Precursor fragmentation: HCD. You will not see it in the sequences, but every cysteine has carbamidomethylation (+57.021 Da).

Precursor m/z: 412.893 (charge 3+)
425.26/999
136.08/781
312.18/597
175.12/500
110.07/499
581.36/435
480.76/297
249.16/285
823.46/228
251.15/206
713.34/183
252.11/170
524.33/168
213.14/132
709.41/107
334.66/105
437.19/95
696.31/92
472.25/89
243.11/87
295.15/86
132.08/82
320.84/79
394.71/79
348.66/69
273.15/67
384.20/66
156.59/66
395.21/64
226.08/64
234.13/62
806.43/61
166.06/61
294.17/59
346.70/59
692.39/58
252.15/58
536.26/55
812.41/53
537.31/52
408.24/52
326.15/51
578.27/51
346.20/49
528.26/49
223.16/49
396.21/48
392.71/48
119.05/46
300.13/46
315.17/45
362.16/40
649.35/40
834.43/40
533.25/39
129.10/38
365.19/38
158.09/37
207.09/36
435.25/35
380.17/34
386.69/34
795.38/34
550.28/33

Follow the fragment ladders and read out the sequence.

The 3+ precursor at m/z 412.893 corresponds to a neutral mass of 1235.657 Da.

y ladder as read from the C-terminus, with water plus a proton (19.018) as the base:
y1 175.12: +156.10 = R
y2 312.18: +137.06 = H
y3 425.26: +113.08 = L/I
y4 524.33: +99.07 = V
y5 581.36: +57.03 = G
y6 709.41: +128.05 = Q
y7 823.46: +114.05 = N
Subtracting the last y ion from MH+: 413.20 = a gap (residues unknown)

The b ions, taken from the N-terminus, build up from a proton (1.007):
b 528.26: +527.25 = a gap (residues unknown)
b 713.34: +185.08 = perhaps A + N, or G + Q (order unknown)
b 812.41: +99.07 = V
Last b ion to MH+ minus water: 406.24 = a gap (residues unknown)

Putting the steps together: <gap 413.20>NQGVLHR. This is not a full sequence. Any L could be I.

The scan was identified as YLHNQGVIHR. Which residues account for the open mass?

- YLH: calculated 413.206, observed 413.20
The whole peptide comes to 1235.652 Da, against 1235.657 measured.

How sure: near certain, 99%
Fragment annotation: 110.07 imm. H, 136.08 imm. Y, 156.59 y2(2+), 158.09 y1-NH3, 175.12 y1, 213.14 y3(2+), 223.16 internal LH-CO, 243.11 internal NQ, 249.16 a2, 251.15 internal LH, 252.11 internal HN, 294.17 y2-H2O, 295.15 y2-NH3, 300.13 internal NQG, 312.18 y2, 320.84 y8(3+), 346.70 y6-NH3(2+), 348.66 b6-NH3(2+), 365.19 internal LHN, 380.17 internal HNQ, 396.21 b3-H2O, 408.24 y3-NH3, 425.26 y3, 437.19 internal HNQG, 472.25 y8-NH3(2+), 480.76 y8(2+), 524.33 y4, 528.26 b4, 581.36 y5, 692.39 y6-NH3, 696.31 b6-NH3, 709.41 y6, 713.34 b6, 795.38 b7-NH3, 806.43 y7-NH3, 812.41 b7, 823.46 y7